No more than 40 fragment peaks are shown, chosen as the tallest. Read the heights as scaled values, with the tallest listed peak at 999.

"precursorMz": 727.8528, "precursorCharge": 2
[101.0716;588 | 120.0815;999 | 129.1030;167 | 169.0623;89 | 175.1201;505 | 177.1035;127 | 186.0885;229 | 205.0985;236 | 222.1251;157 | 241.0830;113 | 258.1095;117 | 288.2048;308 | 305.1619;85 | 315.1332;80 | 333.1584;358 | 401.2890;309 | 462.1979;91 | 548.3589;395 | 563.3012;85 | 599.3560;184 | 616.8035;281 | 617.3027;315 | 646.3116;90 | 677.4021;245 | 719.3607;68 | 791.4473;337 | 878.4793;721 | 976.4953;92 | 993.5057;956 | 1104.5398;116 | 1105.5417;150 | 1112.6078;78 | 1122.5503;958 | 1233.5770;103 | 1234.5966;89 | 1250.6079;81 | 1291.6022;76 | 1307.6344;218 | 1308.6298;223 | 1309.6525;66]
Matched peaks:
* 101.0716 = imm. Q
* 120.0815 = imm. F
* 175.1201 = y1
* 177.1035 = a2
* 186.0885 = int(GQ)
* 205.0985 = b2
* 258.1095 = int(QE)
* 288.2048 = y2
* 305.1619 = a3
* 315.1332 = int(GQE)
* 333.1584 = b3
* 401.2890 = y3
* 462.1979 = b4
* 548.3589 = y4
* 616.8035 = y10-H2O²⁺
* 617.3027 = y10-H2O²⁺ iso1
* 677.4021 = y5
* 791.4473 = y6
* 878.4793 = y7
* 993.5057 = y8
* 1104.5398 = y9-H2O
* 1105.5417 = y9-H2O iso1
* 1122.5503 = y9
* 1233.5770 = y10-NH3
* 1250.6079 = y10
* 1307.6344 = y11
* 1308.6298 = y11 iso1
Interpretation: FGQEDSNEFLIR
Reliability: high, 99%
Lower-ranked matches: nothing close
PTMs: none
Molecular formula: C64H95N17O22

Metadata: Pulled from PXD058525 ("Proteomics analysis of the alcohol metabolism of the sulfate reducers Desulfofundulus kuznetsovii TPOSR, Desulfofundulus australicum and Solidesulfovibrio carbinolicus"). Recorded for this sample: material: cells; genotype: wild type; treatment: electron donor: ethanol; dose: 20 mM; medium: sulfate basal medium with cobalt and vitamin B12; time: mid-exponential phase. The peptides result from digestion with trypsin. The fragmentation method was HCD, and the measurements were made on Orbitrap Exploris 480.